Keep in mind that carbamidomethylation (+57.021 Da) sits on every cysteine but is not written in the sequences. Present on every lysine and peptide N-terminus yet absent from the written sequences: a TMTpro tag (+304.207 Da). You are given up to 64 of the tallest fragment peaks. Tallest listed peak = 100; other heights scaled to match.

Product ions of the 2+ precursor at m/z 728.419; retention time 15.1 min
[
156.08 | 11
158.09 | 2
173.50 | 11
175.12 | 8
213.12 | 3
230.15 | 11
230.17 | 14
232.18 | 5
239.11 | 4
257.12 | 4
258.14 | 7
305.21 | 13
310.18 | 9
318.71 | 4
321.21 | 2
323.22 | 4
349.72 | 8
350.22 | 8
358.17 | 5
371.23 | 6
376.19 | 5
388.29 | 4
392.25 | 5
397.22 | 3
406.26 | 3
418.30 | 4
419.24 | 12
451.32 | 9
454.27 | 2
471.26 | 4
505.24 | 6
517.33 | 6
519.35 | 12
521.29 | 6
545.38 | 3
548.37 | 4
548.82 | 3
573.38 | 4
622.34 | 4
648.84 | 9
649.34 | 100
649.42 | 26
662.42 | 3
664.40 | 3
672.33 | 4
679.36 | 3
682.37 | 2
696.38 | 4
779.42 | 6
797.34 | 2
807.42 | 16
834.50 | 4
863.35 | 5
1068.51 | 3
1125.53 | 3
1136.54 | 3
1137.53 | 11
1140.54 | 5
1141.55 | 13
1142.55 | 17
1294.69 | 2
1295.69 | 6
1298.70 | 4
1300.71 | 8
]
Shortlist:
* SETGQPTK (0.90)
Backbone bonds with an ion: 6 of 7; Residues whose order the peaks leave open: P6-T7
Peaks accounted for: 305.21 (cleaved tag), 392.25 (b1), 451.32 (y1), 521.29 (b2), 622.34 (b3), 649.42 (y3), 679.36 (b4), 779.42 (a5), 807.42 (b5), 834.50 (y5)

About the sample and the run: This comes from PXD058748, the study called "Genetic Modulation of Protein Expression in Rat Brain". The sample originates from Rattus norvegicus. Sample conditions: material: whole brain. Proteolysis: trypsin. MS/MS on Orbitrap Fusion, fragmentation by HCD.